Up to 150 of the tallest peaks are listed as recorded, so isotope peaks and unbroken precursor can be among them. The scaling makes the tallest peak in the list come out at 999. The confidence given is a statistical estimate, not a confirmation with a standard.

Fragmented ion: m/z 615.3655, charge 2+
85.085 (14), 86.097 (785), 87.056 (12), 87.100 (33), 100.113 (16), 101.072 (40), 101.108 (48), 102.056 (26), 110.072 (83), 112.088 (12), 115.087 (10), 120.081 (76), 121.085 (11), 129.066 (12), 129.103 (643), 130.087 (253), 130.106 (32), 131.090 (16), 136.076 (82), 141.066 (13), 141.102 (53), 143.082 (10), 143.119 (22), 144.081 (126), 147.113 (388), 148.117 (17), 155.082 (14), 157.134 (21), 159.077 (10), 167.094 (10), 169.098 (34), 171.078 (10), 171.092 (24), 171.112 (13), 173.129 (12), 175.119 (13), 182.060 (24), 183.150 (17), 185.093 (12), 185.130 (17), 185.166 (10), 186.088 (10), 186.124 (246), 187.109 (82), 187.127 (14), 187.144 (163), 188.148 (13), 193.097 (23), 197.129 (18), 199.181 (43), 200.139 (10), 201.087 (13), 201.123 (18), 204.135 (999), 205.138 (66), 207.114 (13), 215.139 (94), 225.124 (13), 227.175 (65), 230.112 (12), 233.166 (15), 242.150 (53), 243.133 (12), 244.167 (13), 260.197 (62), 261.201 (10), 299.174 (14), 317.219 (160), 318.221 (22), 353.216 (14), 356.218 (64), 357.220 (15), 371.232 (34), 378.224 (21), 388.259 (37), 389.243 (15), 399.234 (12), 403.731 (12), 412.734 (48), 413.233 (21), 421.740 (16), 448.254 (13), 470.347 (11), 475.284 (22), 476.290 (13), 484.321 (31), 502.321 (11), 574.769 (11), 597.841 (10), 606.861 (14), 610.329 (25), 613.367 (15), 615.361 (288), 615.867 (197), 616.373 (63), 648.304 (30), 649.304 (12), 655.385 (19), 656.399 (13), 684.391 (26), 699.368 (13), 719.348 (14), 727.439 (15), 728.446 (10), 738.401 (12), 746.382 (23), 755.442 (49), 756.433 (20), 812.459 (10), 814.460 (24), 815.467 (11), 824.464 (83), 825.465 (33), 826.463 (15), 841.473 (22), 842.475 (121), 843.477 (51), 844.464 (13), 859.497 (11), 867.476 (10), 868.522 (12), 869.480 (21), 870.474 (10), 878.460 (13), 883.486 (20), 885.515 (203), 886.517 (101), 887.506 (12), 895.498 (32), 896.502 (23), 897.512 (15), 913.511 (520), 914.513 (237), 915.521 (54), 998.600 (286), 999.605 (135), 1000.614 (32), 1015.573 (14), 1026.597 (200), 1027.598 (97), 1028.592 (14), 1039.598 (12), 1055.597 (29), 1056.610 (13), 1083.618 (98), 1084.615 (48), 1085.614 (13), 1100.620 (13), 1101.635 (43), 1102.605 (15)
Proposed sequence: TLLREAASAIGK
Match confidence: 99%
Alternative assignments: none found
Modified residues: none | Formula: C53H96N16O17 | Monoisotopic mass: 1228.7139 Da | Bonds covered: 8 of 11 | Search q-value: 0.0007 | Source protein: Small ribosomal subunit protein bS20 (rpsT, A0A0K2GK23) | Location: 50-61 | Order not fixed by the main ion series: T1-L2, L3-R4
Fragment ions: imm(L/I) = 86.097, imm(L/I) 13C = 87.100, imm(K) = 101.108, imm(E) = 102.056, imm(R-NH3) = 112.088, int(AA-CO) = 115.087, y1-H2O = 129.103, y1-NH3 = 130.087, y1-H2O 13C = 130.106, y1-NH3 13C = 131.090, int(AS-H2O) = 141.066, int(AA) = 143.082, int(IG-CO) = 143.119, y1 = 147.113, y1 13C = 148.117, int(AI-CO) = 157.134, int(AS) = 159.077, int(IG) = 171.112, int(AI) = 185.130, y2-H2O = 186.124, y2-NH3 = 187.109, y2-H2O 13C = 187.127, a2 = 187.144, a2 13C = 188.148, b2-H2O = 197.129, int(LL-CO) = 199.181, int(EA) = 201.087, y2 = 204.135, y2 13C = 205.138, b2 = 215.139, int(LL) = 227.175, int(AAS) = 230.112, int(AIG) = 242.150, y3 = 317.219, y3 13C = 318.221, y4-NH3 = 371.232, b7 2+ = 378.224, y4 = 388.259, int(LRE) = 399.234, b8-H2O 2+ = 412.734, b8-H2O 2+ 13C = 413.233, b8 2+ = 421.740, b9-H2O 2+ = 448.254, y5 = 475.284, y5 13C = 476.290, b4 = 484.321, b5 = 613.367, parent 2+ = 615.361, parent 2+ 13C = 615.867, parent 2+ 13C2 = 616.373, b7 = 755.442, b8-H2O = 824.464, b8-H2O 13C = 825.465, b8-H2O 13C2 = 826.463, b8 = 842.475, b8 13C = 843.477, a9 = 885.515, a9 13C = 886.517, b9-H2O = 895.498, b9-H2O 13C = 896.502, b9-H2O 13C2 = 897.512, b9 = 913.511, b9 13C = 914.513, b9 13C2 = 915.521, a10 = 998.600, a10 13C = 999.605, a10 13C2 = 1000.614, b10 = 1026.597, b10 13C = 1027.598, b11 = 1083.618, b11 13C = 1084.615, b11 13C2 = 1085.614

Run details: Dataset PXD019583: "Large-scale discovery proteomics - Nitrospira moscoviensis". The specimen is from Nitrospira moscoviensis. Recorded for this sample: strain: M-1; genome: NZ_CP011801.1; material: cells; medium: NOB mineral salts medium with nitrite; setting: membrane bioreactor, steady state; extract: membrane protein fraction (DDM solubilised). Digested with trypsin. The data come from Q Exactive.